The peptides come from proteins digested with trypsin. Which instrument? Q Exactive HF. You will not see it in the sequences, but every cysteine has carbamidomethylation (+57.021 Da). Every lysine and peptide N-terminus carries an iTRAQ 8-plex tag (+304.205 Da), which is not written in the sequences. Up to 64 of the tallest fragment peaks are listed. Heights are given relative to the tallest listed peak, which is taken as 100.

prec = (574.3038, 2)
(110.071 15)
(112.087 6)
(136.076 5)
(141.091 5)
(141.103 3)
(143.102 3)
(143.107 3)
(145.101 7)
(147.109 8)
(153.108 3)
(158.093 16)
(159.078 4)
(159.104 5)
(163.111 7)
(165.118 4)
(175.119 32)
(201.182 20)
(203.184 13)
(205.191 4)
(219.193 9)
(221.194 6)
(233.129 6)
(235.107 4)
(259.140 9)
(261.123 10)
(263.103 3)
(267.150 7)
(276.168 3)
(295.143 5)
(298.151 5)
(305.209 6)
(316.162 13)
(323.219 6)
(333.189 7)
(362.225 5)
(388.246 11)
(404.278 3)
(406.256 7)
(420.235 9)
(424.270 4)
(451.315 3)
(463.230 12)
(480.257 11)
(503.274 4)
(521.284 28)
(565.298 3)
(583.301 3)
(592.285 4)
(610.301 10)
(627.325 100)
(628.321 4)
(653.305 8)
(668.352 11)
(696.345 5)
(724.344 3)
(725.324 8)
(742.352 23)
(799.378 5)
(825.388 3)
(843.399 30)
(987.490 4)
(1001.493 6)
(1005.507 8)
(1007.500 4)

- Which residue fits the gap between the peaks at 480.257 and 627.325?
  Gap of 147.068 observed, consistent with residue mass 147.068 for phenylalanine (F).

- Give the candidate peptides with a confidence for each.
  #1 TN[Deamidated]FFGTR	secure

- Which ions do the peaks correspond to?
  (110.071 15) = unknown
(112.087 6) = Imm-R-NH3
(136.076 5) = unknown
(141.091 5) = unknown
(141.103 3) = unknown
(143.102 3) = unknown
(143.107 3) = unknown
(145.101 7) = unknown
(147.109 8) = unknown
(153.108 3) = unknown
(158.093 16) = y1-NH3
(159.078 4) = GT internal
(159.104 5) = unknown
(163.111 7) = unknown
(165.118 4) = unknown
(175.119 32) = y1
(201.182 20) = unknown
(203.184 13) = unknown
(205.191 4) = unknown
(219.193 9) = unknown
(221.194 6) = unknown
(233.129 6) = unknown
(235.107 4) = N[Deamidated]F-CO internal
(259.140 9) = y2-NH3
(261.123 10) = unknown
(263.103 3) = N[Deamidated]F internal
(267.150 7) = FF-CO internal
(276.168 3) = y2
(295.143 5) = FF internal
(298.151 5) = unknown
(305.209 6) = unknown
(316.162 13) = y3-NH3
(323.219 6) = unknown
(333.189 7) = y3
(362.225 5) = unknown
(388.246 11) = unknown
(404.278 3) = unknown
(406.256 7) = b1
(420.235 9) = unknown
(424.270 4) = unknown
(451.315 3) = unknown
(463.230 12) = y4-NH3
(480.257 11) = y4
(503.274 4) = b2-H2O
(521.284 28) = b2
(565.298 3) = p-H2O 2+
(583.301 3) = unknown
(592.285 4) = unknown
(610.301 10) = y5-NH3
(627.325 100) = y5
(628.321 4) = unknown
(653.305 8) = unknown
(668.352 11) = b3
(696.345 5) = unknown
(724.344 3) = y6-H2O
(725.324 8) = y6-NH3
(742.352 23) = y6
(799.378 5) = unknown
(825.388 3) = unknown
(843.399 30) = unknown
(987.490 4) = unknown
(1001.493 6) = unknown
(1005.507 8) = unknown
(1007.500 4) = unknown